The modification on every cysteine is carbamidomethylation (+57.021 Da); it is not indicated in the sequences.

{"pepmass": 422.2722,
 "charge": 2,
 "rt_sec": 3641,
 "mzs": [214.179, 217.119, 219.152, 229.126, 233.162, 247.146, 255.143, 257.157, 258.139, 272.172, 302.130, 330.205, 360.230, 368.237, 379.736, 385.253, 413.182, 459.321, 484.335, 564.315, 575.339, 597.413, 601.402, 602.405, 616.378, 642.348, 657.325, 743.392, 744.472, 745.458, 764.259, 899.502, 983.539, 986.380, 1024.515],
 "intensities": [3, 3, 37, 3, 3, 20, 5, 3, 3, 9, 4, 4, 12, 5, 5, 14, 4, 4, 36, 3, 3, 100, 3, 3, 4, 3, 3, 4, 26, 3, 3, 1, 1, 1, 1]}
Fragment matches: 219.152 a2, 247.146 b2, 255.143 y2-NH3, 272.172 y2, 360.230 b3, 368.237 y3-NH3, 385.253 y3, 597.413 y5, 744.472 y6
Candidate: VFLVLPR
Chance of being right: 90%
Mods: none
Formula: C42H70N10O8
Calculated mass: 842.5378 Da
Mass error: -9.4 ppm
Share of listed intensity explained: 68%
Bond coverage: 5 of 6
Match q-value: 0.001
Stretches of unproven order: P6-R7

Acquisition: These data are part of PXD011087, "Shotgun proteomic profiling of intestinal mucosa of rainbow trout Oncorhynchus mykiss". Sample from Oncorhynchus mykiss. Digestion of the proteins employed trypsin. For these measurements the instrument was TripleTOF 5600.